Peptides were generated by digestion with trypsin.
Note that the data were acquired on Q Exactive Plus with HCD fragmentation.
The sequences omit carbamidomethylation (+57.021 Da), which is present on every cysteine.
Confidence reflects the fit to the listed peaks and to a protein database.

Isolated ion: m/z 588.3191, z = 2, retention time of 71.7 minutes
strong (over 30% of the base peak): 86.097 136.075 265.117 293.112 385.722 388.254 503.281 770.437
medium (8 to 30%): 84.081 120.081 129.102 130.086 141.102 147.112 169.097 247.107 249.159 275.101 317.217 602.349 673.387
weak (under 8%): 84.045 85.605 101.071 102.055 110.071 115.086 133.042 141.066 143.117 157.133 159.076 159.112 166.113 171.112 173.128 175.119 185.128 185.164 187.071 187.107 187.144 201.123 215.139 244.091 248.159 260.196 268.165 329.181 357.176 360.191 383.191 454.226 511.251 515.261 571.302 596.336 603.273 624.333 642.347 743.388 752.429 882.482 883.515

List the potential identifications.
1) EYIPAVDAGIK | 99%

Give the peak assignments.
[(84.045, "imm E-H2O"), (84.081, "imm K-NH3"), (86.097, "imm L/I"), (102.055, "a1"), (129.102, "y1-H2O"), (130.086, "y1-NH3"), (136.075, "imm Y"), (141.102, "internal-PA-CO"), (143.117, "internal-AV-CO"), (147.112, "y1"), (159.076, "internal-DA-CO"), (169.097, "internal-PA"), (171.112, "internal-AV"), (187.071, "internal-DA"), (244.091, "internal-DAG"), (260.196, "y2"), (265.117, "a2"), (268.165, "internal-PAV"), (275.101, "b2-H2O"), (293.112, "b2"), (317.217, "y3"), (357.176, "internal-AVDA"), (383.191, "internal-PAVD"), (385.722, "y8 2+"), (388.254, "y4"), (454.226, "internal-PAVDA"), (503.281, "y5"), (511.251, "internal-PAVDAG"), (602.349, "y6"), (673.387, "y7"), (752.429, "y8-H2O"), (770.437, "y8"), (883.515, "y9")]